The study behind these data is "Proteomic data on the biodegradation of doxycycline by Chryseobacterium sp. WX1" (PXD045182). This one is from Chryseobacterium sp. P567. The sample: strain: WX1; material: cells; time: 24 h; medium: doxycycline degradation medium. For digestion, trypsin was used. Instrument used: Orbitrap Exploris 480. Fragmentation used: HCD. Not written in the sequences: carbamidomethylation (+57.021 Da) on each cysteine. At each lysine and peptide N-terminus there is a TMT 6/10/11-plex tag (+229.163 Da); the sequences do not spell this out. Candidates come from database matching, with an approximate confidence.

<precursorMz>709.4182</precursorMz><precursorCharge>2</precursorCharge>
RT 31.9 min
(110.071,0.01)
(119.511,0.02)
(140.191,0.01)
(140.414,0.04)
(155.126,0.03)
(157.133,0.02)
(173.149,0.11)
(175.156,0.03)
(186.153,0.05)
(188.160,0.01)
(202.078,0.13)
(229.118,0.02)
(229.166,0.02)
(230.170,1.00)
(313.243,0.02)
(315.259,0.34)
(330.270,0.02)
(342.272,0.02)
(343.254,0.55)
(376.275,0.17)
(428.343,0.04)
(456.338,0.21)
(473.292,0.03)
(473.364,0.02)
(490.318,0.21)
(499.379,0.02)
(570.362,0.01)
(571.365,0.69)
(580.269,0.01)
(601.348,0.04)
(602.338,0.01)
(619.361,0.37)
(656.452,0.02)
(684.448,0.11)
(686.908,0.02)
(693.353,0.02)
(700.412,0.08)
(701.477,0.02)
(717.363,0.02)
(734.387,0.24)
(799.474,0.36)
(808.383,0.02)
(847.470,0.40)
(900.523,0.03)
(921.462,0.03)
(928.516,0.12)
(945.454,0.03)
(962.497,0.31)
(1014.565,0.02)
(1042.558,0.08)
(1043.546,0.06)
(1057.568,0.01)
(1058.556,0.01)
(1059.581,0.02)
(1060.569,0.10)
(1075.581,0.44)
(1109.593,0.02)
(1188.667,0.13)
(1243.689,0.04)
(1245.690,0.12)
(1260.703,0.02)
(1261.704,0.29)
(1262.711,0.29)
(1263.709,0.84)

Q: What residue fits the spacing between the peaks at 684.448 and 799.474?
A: gap=115.026; residue=aspartate (D); residue mass=115.027

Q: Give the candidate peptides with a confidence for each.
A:
1. IIDIDENK - 0.99

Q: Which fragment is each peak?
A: [(376.275, "y1"), (490.318, "y2"), (619.361, "y3"), (734.387, "y4"), (847.470, "y5"), (962.497, "y6"), (1075.581, "y7"), (343.254, "b1"), (456.338, "b2"), (571.365, "b3"), (684.448, "b4"), (799.474, "b5"), (928.516, "b6"), (1042.558, "b7"), (473.292, "y2-NH3"), (601.348, "y3-H2O"), (602.338, "y3-NH3"), (717.363, "y4-NH3"), (1057.568, "y7-H2O"), (1058.556, "y7-NH3"), (315.259, "a1"), (428.343, "a2"), (656.452, "a4"), (900.523, "a6"), (1014.565, "a7"), (700.412, "precursor-H2O^2+"), (229.118, "internal ID"), (230.170, "intact tag")]

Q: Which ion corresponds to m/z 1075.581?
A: The ion at m/z 1075.581 is y7, corresponding to the last 7 residues (IDIDENK), charge 1+.

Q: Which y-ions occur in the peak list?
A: y1, y2, y3, y4, y5, y6 and y7.

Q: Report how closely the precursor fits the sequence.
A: The theoretical m/z is 709.4188, which gives an error of -0.8 ppm.